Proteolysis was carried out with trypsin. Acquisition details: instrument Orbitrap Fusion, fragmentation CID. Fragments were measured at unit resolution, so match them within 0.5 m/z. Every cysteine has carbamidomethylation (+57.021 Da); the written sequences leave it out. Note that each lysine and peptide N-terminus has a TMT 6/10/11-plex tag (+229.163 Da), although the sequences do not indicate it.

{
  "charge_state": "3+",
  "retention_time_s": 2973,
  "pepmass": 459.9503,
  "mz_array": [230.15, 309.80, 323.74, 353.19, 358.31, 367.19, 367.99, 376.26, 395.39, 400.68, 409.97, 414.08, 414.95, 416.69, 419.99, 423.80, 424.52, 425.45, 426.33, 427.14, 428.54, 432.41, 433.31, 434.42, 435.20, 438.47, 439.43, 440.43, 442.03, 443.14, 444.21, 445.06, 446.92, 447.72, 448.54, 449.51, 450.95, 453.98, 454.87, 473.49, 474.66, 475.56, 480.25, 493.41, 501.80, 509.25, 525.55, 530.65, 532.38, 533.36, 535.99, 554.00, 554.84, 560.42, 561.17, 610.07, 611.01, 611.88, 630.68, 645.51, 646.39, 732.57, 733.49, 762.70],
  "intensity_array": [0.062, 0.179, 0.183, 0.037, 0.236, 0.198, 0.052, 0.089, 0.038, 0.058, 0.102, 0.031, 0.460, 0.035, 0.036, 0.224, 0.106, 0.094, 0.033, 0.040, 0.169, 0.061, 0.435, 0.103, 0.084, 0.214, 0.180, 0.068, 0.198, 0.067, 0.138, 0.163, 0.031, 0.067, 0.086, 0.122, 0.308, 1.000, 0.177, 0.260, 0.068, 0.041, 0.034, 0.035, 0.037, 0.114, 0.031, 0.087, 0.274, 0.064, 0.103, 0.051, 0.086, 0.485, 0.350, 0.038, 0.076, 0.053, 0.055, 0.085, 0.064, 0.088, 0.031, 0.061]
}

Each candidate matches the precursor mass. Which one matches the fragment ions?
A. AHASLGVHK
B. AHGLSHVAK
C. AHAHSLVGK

C; AHAHSLVGK. Matches (b and y ions) = 6 for A, 6 for B and 14 for C.

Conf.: firm, 99%
Fragment annotation: parent-18(3+) 453.98, b6-18(2+) 414.95, y2 433.31, y3 532.38, b7(2+) 473.49, b6(2+) 423.80, b2 438.47, b5(2+) or y5(2+) 367.19, b3 509.25, y2 M+1 434.42, y1 376.26, y5 732.57, y4 645.51, y3 M+1 533.36, b8(2+) 501.80